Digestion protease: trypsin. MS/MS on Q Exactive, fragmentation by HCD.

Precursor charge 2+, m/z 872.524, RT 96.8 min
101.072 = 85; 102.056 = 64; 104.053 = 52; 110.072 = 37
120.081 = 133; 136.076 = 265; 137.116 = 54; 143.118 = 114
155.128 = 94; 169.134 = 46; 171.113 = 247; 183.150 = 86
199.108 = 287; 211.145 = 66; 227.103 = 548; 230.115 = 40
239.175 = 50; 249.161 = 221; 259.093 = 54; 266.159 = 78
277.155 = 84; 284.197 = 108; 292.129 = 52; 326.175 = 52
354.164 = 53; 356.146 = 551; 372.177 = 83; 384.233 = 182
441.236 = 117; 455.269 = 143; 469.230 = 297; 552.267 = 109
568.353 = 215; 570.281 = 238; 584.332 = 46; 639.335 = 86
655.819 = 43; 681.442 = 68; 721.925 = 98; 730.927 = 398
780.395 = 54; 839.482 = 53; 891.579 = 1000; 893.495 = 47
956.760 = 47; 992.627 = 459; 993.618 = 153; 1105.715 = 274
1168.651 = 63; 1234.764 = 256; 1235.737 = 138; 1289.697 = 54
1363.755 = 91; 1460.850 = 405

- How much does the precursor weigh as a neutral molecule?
  With 1.00728 as the proton mass, (m/z − 1.00728) × 2 = 1743.033 Da.

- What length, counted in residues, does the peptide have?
  Number of residues: 16.

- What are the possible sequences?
  GLLPEELTPLILATQK(+8)
Reliability: 99%

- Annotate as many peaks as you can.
  * 155.128 = y1
* 384.233 = y3
* 455.269 = y4
* 568.353 = y5
* 681.442 = y6
* 891.579 = y8
* 992.627 = y9
* 1105.715 = y10
* 1234.764 = y11
* 1460.850 = y13
* 730.927 = y13²⁺
* 171.113 = b2
* 284.197 = b3
* 639.335 = b6
* 137.116 = y1-H2O
* 266.159 = y2-NH3
* 721.925 = y13-H2O²⁺
* 143.118 = a2
* 183.150 = int LP-CO
* 199.108 = int TP
* 211.145 = int LP
* 227.103 = int PE
* 230.115 = int TQ
* 259.093 = int EE
* 354.164 = int EEL-H2O
* 356.146 = int PEE
* 372.177 = int EEL
* 441.236 = int ELTP
* 469.230 = int LPEE
* 570.281 = int PEELT
* 101.072 = imm. Q
* 102.056 = imm. E

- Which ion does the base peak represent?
  Peak at m/z 891.579, assigned y8: the last 8 residues (PLILATQK), charge 1+.